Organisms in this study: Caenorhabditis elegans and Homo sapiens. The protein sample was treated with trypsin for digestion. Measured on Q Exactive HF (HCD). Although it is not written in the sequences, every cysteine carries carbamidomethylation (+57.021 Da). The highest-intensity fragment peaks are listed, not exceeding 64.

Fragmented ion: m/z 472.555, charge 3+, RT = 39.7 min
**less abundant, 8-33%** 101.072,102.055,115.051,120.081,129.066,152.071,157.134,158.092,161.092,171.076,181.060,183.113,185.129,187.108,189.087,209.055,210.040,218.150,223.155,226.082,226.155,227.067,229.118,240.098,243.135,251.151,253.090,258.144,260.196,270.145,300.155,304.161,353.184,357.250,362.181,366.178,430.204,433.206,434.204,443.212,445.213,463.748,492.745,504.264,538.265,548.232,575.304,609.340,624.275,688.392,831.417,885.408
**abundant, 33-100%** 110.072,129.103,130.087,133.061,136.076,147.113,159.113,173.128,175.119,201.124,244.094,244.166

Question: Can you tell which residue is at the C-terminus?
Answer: Residue: lysine (K).

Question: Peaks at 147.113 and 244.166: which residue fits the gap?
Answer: Observed difference: 97.053. Matching residue: proline (P). Residue mass: 97.053.

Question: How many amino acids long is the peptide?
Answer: Number of residues: 12.

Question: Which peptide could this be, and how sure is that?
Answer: DQTSVEM(ox)HDIPK
Assignment confidence: high

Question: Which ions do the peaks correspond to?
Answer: 244.17 [y2], 129.10 [y1-H2O], 147.11 [y1], 110.07 [immonium H], 130.09 [y1-NH3], 244.09 [b2], 102.06 [immonium E], 227.07 [b2-NH3], 434.20 [y7-H2O^2], 226.16 [y2-H2O], 443.21 [y7^2], 357.25 [y3], 101.07 [immonium Q], 885.41 [y7], 366.18 [int. HDI], 226.08 [b2-H2O], 609.34 [y5], 492.75 [y8^2]

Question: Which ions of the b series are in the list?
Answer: b2.

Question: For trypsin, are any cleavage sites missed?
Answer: None.

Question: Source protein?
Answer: Amiloride-sensitive sodium channel (del-6, Q8MPW0, Caenorhabditis elegans), residues 7 to 18.

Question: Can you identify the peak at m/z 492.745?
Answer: m/z 492.745, ion y8^2, the last 8 residues (VEMHDIPK), charge 2+.